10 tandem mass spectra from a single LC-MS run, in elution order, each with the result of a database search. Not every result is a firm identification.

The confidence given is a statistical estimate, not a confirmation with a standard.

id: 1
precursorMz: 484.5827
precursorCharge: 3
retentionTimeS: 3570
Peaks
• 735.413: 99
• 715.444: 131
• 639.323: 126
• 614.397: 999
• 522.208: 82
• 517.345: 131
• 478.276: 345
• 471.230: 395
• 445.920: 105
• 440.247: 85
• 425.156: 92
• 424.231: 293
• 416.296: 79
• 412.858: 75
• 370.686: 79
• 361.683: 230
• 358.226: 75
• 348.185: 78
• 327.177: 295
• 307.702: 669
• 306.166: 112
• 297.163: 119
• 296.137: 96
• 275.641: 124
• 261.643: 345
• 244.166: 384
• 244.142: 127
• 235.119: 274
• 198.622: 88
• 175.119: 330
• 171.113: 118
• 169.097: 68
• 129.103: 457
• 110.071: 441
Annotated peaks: 175.12 = y_1+, 416.30 = y_3+, 517.35 = y_4+, 614.40 = y_5+, 307.70 = y_5++, 715.44 = y_6+, 358.23 = y_6++, 244.14 = b_2+, 471.23 = b_5-H3PO4+, 370.69 = b_8-H3PO4++, 169.10 = int PA
Ranked matches: {"SRASS(ph)PATPTLKR": 0.75, "SRAS(ph)SPATPTLKR": 0.20}
The peaks do not settle the modification site.

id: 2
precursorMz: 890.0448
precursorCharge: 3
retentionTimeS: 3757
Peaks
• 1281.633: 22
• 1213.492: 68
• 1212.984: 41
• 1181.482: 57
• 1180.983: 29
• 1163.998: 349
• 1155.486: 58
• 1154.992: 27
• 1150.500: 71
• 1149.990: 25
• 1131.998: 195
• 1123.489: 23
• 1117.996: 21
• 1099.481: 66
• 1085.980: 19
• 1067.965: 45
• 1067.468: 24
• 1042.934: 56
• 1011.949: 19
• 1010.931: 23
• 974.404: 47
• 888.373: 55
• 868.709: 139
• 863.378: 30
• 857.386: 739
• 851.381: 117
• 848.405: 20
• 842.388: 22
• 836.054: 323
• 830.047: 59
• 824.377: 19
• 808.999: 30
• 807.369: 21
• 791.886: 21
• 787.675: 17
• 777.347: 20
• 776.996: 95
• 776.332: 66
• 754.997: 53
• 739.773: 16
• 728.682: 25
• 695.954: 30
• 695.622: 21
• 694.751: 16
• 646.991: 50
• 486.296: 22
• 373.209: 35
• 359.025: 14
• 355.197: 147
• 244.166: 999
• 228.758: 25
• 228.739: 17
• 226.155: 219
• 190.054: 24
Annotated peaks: 244.17 = y_2+, 373.21 = y_3+, 486.30 = y_4+, 1281.63 = y_12+, 1067.47 = y_18++, 1132.00 = y_19++, 190.05 = b_1+, 1212.98 = b_20++, 226.16 = y_2-H2O+, 355.20 = y_3-H2O+, 1123.49 = y_19-NH3++, 974.40 = b_17-H3PO4++, 1042.93 = b_18-H3PO4++, 1099.48 = b_19-H3PO4++, 1164.00 = b_20-H3PO4++, 857.39 = precursor-H3PO4+++, 868.71 = precursor-CH4SO+++, 1067.97 = y_18++ iso1, 1213.49 = b_20++ iso1
Ranked matches: {"(ac)-M(ox)ESEDEES(ph)RRPQTTSSGHLEPK": 0.35, "(ac)-M(ox)ESEDEESRRPQTTS(ph)SGHLEPK": 0.15, "(ac)-M(ox)ESEDEESRRPQTTSS(ph)GHLEPK": 0.15, "(ac)-M(ox)ESEDEESRRPQTT(ph)SSGHLEPK": 0.10}
The peaks do not settle the modification site.

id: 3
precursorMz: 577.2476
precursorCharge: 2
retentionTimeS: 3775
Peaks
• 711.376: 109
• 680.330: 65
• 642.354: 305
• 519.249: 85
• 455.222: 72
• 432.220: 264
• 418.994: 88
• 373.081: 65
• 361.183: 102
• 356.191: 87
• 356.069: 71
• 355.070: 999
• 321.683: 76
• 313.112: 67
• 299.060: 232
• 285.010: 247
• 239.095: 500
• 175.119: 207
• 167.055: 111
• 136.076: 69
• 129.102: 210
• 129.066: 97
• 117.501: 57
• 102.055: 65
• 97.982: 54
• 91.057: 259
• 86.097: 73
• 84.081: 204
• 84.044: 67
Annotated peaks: 175.12 = y_1+, 361.18 = y_3+, 432.22 = y_4+, 642.35 = y_6+, 321.68 = y_6++, 129.07 = b_2+, 711.38 = y_7-H3PO4+, 356.19 = y_7-H3PO4++, 84.04 = immonium E-H2O, 86.10 = immonium L/I, 102.06 = immonium E
Ranked matches: {"AGSES(ph)PLAGER": 0.98}

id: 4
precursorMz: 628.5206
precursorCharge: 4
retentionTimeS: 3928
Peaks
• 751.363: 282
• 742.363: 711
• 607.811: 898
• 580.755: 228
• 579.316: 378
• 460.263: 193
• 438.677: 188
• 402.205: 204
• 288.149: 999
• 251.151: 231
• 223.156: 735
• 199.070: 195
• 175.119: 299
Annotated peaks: 175.12 = y_1+, 460.26 = y_3+, 288.15 = y_4++, 402.21 = y_6++, 607.81 = y_10++, 751.36 = y_13++, 251.15 = b_2+, 742.36 = y_13-H2O++, 223.16 = a_2+
Ranked matches: {"HIDSSS(ph)SSEASEPAKDLDDRER": 0.15, "HIDSS(ph)SSSEASEPAKDLDDRER": 0.15, "HIDSSSSSEAS(ph)EPAKDLDDRER": 0.15, "HIDSSSS(ph)SEASEPAKDLDDRER": 0.15}
The peaks do not settle the modification site.

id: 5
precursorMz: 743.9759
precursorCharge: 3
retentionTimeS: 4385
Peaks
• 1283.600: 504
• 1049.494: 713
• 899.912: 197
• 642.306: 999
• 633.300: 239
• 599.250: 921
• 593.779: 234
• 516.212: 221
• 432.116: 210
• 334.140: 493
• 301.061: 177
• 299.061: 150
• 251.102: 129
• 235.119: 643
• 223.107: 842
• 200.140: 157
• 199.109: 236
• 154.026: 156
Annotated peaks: 1049.49 = y_11+, 593.78 = y_12++, 1283.60 = y_13+, 642.31 = y_13++, 899.91 = y_18++, 251.10 = b_2+, 432.12 = b_3+, 633.30 = y_13-H2O++, 334.14 = b_3-H3PO4+, 223.11 = a_2+, 199.11 = int PT, 235.12 = int PH, 516.21 = int PTMAD
Ranked matches: {"SYT(ph)PTMADPHSDSSAASTAPR": 0.80, "S(ph)YTPTMADPHSDSSAASTAPR": 0.10}
The peaks do not settle the modification site.

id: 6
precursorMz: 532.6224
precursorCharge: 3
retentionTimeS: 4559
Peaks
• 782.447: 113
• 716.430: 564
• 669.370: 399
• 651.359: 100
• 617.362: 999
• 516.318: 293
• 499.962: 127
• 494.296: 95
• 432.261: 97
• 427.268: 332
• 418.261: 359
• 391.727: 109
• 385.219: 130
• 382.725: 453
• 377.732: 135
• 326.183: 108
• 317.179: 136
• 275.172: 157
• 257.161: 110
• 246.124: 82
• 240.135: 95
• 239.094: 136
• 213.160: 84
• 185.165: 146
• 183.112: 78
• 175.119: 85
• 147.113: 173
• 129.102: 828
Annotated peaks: 147.11 = y_1+, 275.17 = y_2+, 516.32 = y_4+, 617.36 = y_5+, 716.43 = y_6+, 385.22 = b_3+, 129.10 = y_1-H2O+, 257.16 = y_2-H2O+, 669.37 = b_6-H3PO4+, 782.45 = b_7-H3PO4+, 391.73 = b_7-H3PO4++, 499.96 = precursor-H3PO4+++, 185.17 = int LV-CO, 213.16 = int LV
Ranked matches: {"ERVSS(ph)KLVTLQQK": 0.60, "ERVS(ph)SKLVTLQQK": 0.35}
The peaks do not settle the modification site.

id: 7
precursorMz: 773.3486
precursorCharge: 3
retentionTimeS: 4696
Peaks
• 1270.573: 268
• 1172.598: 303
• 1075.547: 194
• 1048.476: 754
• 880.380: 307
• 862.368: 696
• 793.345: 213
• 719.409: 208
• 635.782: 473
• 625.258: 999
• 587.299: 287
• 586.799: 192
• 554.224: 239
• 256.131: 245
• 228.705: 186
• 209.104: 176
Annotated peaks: 719.41 = y_6+, 1270.57 = y_11+, 635.78 = y_11++, 554.22 = b_5+, 625.26 = b_6+, 793.35 = b_8+, 880.38 = b_9+, 1048.48 = b_11+, 1075.55 = y_10-H3PO4+, 1172.60 = y_11-H3PO4+, 586.80 = y_11-H3PO4++, 862.37 = b_9-H2O+, 256.13 = int PAS
Ranked matches: {"VDSHDAPASPAPSAES(ph)PIQAYK": 0.85}

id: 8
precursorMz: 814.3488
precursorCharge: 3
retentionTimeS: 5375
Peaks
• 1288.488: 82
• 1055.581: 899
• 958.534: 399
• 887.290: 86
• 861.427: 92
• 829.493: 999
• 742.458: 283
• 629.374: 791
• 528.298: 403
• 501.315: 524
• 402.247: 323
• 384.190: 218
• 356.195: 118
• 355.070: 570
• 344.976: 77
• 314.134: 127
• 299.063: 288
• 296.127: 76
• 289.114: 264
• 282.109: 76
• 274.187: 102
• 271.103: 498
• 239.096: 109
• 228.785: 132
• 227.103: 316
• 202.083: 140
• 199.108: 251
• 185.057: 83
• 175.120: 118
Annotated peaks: 175.12 = y_1+, 274.19 = y_2+, 402.25 = y_3+, 501.32 = y_4+, 629.37 = y_5+, 742.46 = y_6+, 829.49 = y_7+, 958.53 = y_8+, 1055.58 = y_9+, 528.30 = y_9++, 202.08 = b_2+, 289.11 = b_3+, 185.06 = b_2-NH3+, 271.10 = b_3-H2O+, 384.19 = b_4-H2O+, 1288.49 = b_12-H3PO4+, 199.11 = int PE-CO, 227.10 = int PE, 296.13 = int PES-H2O, 314.13 = int PES, 356.20 = int QVQ
Ranked matches: {"SNSIC(cam)DQDS(ph)PSDPESLQVQVR": 0.85, "SNSIC(cam)DQDSPS(ph)DPESLQVQVR": 0.10}
The peaks do not settle the modification site.

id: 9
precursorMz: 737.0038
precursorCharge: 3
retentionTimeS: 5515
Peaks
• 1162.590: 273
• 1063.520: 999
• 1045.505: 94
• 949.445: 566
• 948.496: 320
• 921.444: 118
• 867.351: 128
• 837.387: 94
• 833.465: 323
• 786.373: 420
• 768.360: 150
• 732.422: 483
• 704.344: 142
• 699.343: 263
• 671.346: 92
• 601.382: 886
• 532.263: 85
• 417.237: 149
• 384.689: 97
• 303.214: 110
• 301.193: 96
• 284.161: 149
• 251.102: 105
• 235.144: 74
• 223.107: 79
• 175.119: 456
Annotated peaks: 175.12 = y_1+, 303.21 = y_2+, 601.38 = y_5+, 301.19 = y_5++, 732.42 = y_6+, 833.47 = y_7+, 417.24 = y_7++, 948.50 = y_8+, 1063.52 = y_9+, 532.26 = y_9++, 1162.59 = y_10+, 1045.51 = y_9-H2O+, 699.34 = b_7-H3PO4+, 786.37 = b_8-H3PO4+, 949.45 = b_9-H3PO4+, 704.34 = precursor-H3PO4+++, 223.11 = int SY-CO, 251.10 = int SY
Ranked matches: {"TGSRES(ph)VSYVDDTMGQLKR": 0.30, "TGS(ph)RESVSYVDDTMGQLKR": 0.30, "T(ph)GSRESVSYVDDTMGQLKR": 0.20, "TGSRESVS(ph)YVDDTMGQLKR": 0.15}
The peaks do not settle the modification site.

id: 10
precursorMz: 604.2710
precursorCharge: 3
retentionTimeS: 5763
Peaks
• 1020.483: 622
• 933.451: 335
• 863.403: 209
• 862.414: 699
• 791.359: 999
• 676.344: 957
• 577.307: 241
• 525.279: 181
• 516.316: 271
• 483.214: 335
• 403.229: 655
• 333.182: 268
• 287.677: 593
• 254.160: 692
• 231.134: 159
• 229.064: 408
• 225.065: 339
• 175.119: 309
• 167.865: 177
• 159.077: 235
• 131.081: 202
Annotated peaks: 175.12 = y_1+, 403.23 = y_3+, 516.32 = y_4+, 676.34 = y_5+, 791.36 = y_6+, 862.41 = y_7+, 933.45 = y_8+, 1020.48 = y_9+, 254.16 = b_2+, 483.21 = b_4-H3PO4+, 131.08 = int SA-CO, 159.08 = int SA
Ranked matches: {"RPC(cam)S(ph)PISAADC(cam)LVER": 0.99}

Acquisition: Source organism: Caenorhabditis elegans. The study asks how C. elegans encodes a learned salt concentration, and seeks neuronal targets of the kinase PKC-1. Neuron-specific proteins were biotinylated by pan-neuronal TurboID and enriched with streptavidin. Total and phosphopeptide profiles were then compared between pkc-1 loss-of-function mutants and worms expressing gain-of-function pkc-1 pan-neuronally, in triplicate. Young adult worms sonicated in PTS buffer; biotinylated proteins enriched on streptavidin agarose; reduced, alkylated, trypsin digested, detergent removed, C18 desalted. The protease here was trypsin. MS/MS on Q Exactive HF, fragmentation by HCD.